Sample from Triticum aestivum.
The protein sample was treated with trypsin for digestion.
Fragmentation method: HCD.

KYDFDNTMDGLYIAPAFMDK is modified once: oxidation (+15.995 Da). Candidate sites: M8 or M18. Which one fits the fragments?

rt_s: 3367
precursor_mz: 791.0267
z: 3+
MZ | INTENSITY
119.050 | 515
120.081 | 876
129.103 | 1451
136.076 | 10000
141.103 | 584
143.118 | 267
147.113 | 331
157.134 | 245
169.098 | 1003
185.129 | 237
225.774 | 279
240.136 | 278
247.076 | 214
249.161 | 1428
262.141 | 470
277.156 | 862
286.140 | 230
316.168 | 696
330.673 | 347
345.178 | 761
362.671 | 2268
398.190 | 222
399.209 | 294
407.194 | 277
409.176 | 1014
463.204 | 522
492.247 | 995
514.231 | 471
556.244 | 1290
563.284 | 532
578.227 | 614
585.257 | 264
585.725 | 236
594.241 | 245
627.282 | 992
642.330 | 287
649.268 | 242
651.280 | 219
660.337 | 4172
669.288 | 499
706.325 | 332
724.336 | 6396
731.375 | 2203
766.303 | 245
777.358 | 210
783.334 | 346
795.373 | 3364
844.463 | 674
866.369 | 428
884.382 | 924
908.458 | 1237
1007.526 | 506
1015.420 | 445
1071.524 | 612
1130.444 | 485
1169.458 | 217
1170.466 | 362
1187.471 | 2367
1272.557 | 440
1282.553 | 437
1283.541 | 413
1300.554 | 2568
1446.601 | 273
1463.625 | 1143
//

Assigned site M18: KYDFDNTMDGLYIAPAFM[Oxidation]DK. With the modification on M18 there is a fit to y6 at 724.336, y7 at 795.373 and b11 at 1300.554; with it on M8 there is not.

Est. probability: 99%
Peak labels: 120.08 is F immonium | 129.10 is y1-H2O | 136.08 is Y immonium | 141.10 is internal-AP-CO | 147.11 is y1 | 157.13 is internal-IA-CO | 169.10 is internal-AP | 185.13 is internal-IA | 240.14 is internal-APA | 247.08 is internal-MD | 249.16 is internal-LY-CO | 262.14 is y2 | 277.16 is internal-LY | 286.14 is internal-DGL | 316.17 is internal-PAF | 330.67 is y6-CH4SO 2+ | 345.18 is y3-CH4SO | 362.67 is y6 2+ | 398.19 is y7 2+ | 407.19 is b3 | 409.18 is y3 | 463.20 is internal-PAFM[Oxidation] | 492.25 is y4-CH4SO | 556.24 is y4 | 563.28 is y5-CH4SO | 578.23 is internal-PAFM[Oxidation]D | 585.73 is b10-NH3 2+ | 594.24 is b10 2+ | 627.28 is y5 | 651.28 is b5-H2O | 660.34 is y6-CH4SO | 669.29 is b5 | 706.33 is y6-H2O | 724.34 is y6 | 731.38 is y7-CH4SO | 766.30 is b6-NH3 | 777.36 is y7-H2O | 783.33 is b6 | 795.37 is y7 | 844.46 is y8-CH4SO | 866.37 is b7-H2O | 884.38 is b7 | 908.46 is y8 | 1007.53 is y9-CH4SO | 1015.42 is b8 | 1071.52 is y9 | 1130.44 is b9 | 1169.46 is b10-H2O | 1187.47 is b10 | 1272.56 is a11 | 1282.55 is b11-H2O | 1283.54 is b11-NH3 | 1300.55 is b11 | 1446.60 is b12-NH3 | 1463.63 is b12